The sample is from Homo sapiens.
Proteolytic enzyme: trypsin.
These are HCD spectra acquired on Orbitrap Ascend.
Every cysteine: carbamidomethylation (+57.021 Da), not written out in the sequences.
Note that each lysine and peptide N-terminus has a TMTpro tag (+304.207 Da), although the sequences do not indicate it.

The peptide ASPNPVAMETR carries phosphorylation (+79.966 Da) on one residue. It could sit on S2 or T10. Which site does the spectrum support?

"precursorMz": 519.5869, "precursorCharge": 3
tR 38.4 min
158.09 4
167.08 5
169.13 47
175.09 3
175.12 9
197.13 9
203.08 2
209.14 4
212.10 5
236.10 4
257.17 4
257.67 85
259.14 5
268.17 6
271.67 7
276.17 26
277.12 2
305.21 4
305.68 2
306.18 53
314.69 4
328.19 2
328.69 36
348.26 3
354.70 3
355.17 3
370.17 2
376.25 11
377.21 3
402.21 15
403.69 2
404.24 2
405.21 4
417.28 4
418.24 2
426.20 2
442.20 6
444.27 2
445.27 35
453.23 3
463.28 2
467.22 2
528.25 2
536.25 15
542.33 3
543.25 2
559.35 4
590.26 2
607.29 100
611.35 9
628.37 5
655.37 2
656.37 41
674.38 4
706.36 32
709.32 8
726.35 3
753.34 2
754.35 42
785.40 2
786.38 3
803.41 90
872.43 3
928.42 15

It is S2, and not T10, that fits y5 at 607.29, b4 at 754.35 and y7 at 803.41. Assigned site S2: AS(ph)PNPVAMETR.

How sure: secure
Fragment assignments: 175.12: y1 +R | 276.17: y2 +T | 405.21: y3 +E | 536.25: y4 +M | 607.29: y5 +A | 706.36: y6 +V | 803.41: y7 +P | 402.21: y7^2 | 376.25: b1 +A | 543.25: b2 +S(ph) | 754.35: b4 +PN | 158.09: y1-NH3 | 259.14: y2-NH3 | 590.26: y5-NH3 | 785.40: y7-H2O | 786.38: y7-NH3 | 445.27: b2-H3PO4 | 542.33: b3-H3PO4 | 656.37: b4-H3PO4 | 348.26: a1 | 726.35: a4 | 169.13: internal-PV-CO | 175.09: internal-AM-CO | 197.13: internal-PV | 203.08: internal-AM | 212.10: internal-PN | 268.17: internal-PVA | 528.25: internal-PVAME | 305.21: whole tag